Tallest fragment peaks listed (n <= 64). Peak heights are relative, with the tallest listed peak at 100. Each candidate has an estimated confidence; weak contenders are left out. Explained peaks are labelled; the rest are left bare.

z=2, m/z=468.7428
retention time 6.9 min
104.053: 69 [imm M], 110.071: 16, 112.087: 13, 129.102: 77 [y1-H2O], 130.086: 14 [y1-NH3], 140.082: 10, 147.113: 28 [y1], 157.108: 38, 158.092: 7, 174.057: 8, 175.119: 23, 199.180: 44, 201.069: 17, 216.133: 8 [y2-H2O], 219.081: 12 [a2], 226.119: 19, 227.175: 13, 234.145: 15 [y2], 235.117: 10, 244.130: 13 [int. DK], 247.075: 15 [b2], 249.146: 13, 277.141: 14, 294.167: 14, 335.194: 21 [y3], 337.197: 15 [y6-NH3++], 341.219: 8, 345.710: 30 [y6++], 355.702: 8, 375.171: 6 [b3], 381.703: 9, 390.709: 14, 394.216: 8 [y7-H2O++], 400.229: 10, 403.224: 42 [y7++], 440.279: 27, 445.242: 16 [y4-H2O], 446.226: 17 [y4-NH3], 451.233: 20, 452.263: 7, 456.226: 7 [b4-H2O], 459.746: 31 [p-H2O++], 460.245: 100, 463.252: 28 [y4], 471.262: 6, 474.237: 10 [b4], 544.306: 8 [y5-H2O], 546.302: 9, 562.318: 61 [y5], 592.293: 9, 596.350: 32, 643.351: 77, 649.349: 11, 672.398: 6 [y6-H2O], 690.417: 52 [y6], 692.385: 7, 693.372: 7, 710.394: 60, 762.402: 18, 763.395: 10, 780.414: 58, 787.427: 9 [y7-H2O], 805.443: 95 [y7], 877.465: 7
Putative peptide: MDKVQTSK (0.90)
Modifications: none; Chemical formula: C38H69N11O14S; Calculated monoisotopic mass: 935.4746 Da; Share of listed intensity explained: 48%; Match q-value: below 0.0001; Source protein: Alpha-2-macroglobulin domain protein (Amuc_1565, B2ULJ9); Taxon: Akkermansia muciniphila; Precursor neutral mass: 935.471 Da; Stretches of unproven order: none
Likely co-fragmented peptide: RHPGGSLGR [z=2] - 175.119 is y1 | 294.167 is b2 | 546.302 is y6 | 592.293 is b6 | 643.351 is y7 | 762.402 is b8 | 780.414 is y8

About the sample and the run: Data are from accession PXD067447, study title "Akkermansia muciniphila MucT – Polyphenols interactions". The material is from Akkermansia muciniphila ATCC BAA-835. Sample details: strain: MucT (ATCC BAA-835); material: cells; medium: basal medium; treatment: vehicle control; time: 12 h. Protease used: trypsin. The peptide ions were fragmented by HCD; the mass spectrometer was Orbitrap Exploris 480.